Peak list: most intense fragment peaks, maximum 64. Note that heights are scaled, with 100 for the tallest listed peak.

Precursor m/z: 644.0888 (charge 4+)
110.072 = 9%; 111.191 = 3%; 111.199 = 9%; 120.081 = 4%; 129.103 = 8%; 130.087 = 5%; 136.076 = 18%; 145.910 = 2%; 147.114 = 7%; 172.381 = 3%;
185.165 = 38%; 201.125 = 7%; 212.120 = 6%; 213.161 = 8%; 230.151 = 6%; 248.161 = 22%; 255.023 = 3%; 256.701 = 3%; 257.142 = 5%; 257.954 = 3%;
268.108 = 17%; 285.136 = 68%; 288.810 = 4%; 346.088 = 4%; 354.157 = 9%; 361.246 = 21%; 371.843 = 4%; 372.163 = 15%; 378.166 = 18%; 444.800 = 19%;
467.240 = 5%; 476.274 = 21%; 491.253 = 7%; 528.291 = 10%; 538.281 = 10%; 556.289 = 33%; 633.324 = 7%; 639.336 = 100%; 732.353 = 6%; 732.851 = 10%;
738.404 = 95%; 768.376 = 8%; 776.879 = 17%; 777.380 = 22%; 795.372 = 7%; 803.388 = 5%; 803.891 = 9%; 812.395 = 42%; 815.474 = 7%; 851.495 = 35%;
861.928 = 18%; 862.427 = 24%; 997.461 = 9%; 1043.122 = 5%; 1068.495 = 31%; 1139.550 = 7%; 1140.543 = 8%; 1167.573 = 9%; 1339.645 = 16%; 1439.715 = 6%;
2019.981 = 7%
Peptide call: FHSLAPMYYRGSAAAVIVYDITK, probability 0.99
Modifications: none
Monoisotopic mass: 2572.3148 Da
Matched intensity: 78%
Protein: Ras-related protein Rab-31 (RAB31, Q13636)
Protein positions: 68-90
Species: Homo sapiens
Precursor neutral mass: 2572.326 Da
Order taken from the database: F1-H2, L4-A5, P6-A14
Ions assigned:
  110.072 immonium H
  120.081 immonium F
  129.103 y1-H2O+
  130.087 y1-NH3+
  136.076 immonium Y
  147.114 y1+
  185.165 internal VI-CO
  201.125 internal SL
  213.161 internal VI
  230.151 y2-H2O+
  248.161 y2+
  257.142 a2+
  285.136 b2+
  354.157 b3-H2O+
  361.246 y3+
  372.163 b3+
  378.166 internal VYD
  467.240 b4-H2O+
  476.274 y4+
  491.253 internal IVYD
  528.291 a5+
  538.281 b5-H2O+
  556.289 b5+
  639.336 y5+
  732.353 b13-H2O++
  732.851 b13-NH3++
  738.404 y6+
  776.879 b14++
  777.380 b14++ iso1
  803.388 b15-H2O++
  803.891 b15-NH3++
  812.395 b15++
  851.495 y7+
  861.928 b16++
  862.427 b16++ iso1

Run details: Biological source: Homo sapiens. Enzymatic digestion was performed using trypsin. Fragmentation mode: HCD.